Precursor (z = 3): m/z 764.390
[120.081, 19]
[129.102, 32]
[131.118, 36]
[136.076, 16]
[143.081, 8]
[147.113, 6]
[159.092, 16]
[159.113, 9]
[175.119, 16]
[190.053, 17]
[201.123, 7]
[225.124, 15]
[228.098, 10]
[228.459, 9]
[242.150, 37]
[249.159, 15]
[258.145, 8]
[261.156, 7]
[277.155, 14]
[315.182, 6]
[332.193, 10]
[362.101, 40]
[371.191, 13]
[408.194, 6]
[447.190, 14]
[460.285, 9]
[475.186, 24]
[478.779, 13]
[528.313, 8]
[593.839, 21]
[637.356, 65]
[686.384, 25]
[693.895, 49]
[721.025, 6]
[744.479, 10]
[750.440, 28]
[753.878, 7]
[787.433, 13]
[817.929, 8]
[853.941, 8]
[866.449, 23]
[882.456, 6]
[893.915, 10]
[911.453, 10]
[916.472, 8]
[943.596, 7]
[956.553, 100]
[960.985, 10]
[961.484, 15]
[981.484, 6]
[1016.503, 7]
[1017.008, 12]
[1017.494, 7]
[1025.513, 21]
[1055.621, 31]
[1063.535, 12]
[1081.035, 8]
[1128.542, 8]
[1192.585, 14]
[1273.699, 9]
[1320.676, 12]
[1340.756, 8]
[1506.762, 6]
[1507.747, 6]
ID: LQEVDSLWKEFETPEKANK (99%)
Elemental formula: C103H159N25O34
Monoisotopic mass: 2290.1481 Da
Share of listed intensity explained: 34%
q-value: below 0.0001
Protein: Nucleolar protein 58 (NOP58, Q9Y2X3)
Position in protein: 22-40
Protein's organism: Homo sapiens
Neutral mass: 2290.148 Da
Labelled peaks: immonium F 120.081; y1-H2O 129.102; y1 147.113; immonium W 159.092; b2-NH3 225.124; b2 242.150; y2 261.156; y3 332.193; b3 371.191; y4 460.285; y6 686.384; y12++ 753.878; y7 787.433; y14++ 853.941; y15++ 911.453; y8 916.472; y16++ 960.985; y16++ M+1 961.484; y17-H2O++ 1016.503; y17-NH3++ 1017.008; y17++ 1025.513; y9 1063.535; y18-NH3++ 1081.035; y10 1192.585; y11 1320.676; y12 1506.762

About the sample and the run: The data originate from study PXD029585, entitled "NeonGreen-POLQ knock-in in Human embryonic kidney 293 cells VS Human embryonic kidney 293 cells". Derived from Homo sapiens. The sample: strain: HEK-293T; material: nuclear extract; extract: mNeonGreen-Trap immunoprecipitation. Protease for the digest: trypsin. Setup: Orbitrap Exploris 480, HCD.